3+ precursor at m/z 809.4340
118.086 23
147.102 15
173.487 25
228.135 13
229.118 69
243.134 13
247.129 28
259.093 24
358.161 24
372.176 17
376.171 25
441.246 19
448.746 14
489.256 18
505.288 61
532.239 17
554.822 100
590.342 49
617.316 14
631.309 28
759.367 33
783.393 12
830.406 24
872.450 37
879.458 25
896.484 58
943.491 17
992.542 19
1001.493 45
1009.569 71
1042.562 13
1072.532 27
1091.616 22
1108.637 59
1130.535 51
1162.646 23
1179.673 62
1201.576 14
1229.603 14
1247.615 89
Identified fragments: 118.086 y(1), 247.129 y(2), 376.171 y(3), 489.256 y(4), 617.316 y(5), 1247.615 y(11), 228.135 b(2), 441.246 b(4), 783.393 b(7), 896.484 b(8), 1009.569 b(9), 1108.637 b(10), 1179.673 b(11), 229.118 y(2)-H2O, 358.161 y(3)-H2O, 1229.603 y(11)-H2O, 879.458 b(8)-NH3, 992.542 b(9)-NH3, 1091.616 b(10)-NH3, 1162.646 b(11)-NH3, 243.134 internal-IE, 259.093 internal-EE, 372.176 internal-IEE, 532.239 internal-PGTFE, 631.309 internal-PGTFEV
Interpretation: INNVIDNLIVAPGTFEVQIEEV 0.99
Calculated monoisotopic mass: 2425.2741 Da; Error: +2.5 ppm; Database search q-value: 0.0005; Protein match: Interleukin enhancer-binding factor 2 (ILF2, Q12905); Residues: 81-102; Taxon: Homo sapiens; Measured neutral mass: 2425.280 Da; Order taken from the database: I1-N2, N3-V4, I5-N7, P12-V17

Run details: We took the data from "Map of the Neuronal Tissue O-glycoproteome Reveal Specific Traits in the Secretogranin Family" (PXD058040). The origin of the sample is Homo sapiens. Conditions of this sample: strain: SH-SY5Y; material: conditioned culture medium (secretome); genotype: wild type; medium: serum-free RPMI. For digestion, trypsin was used. Mass spectrometer Orbitrap Fusion, fragmentation HCD.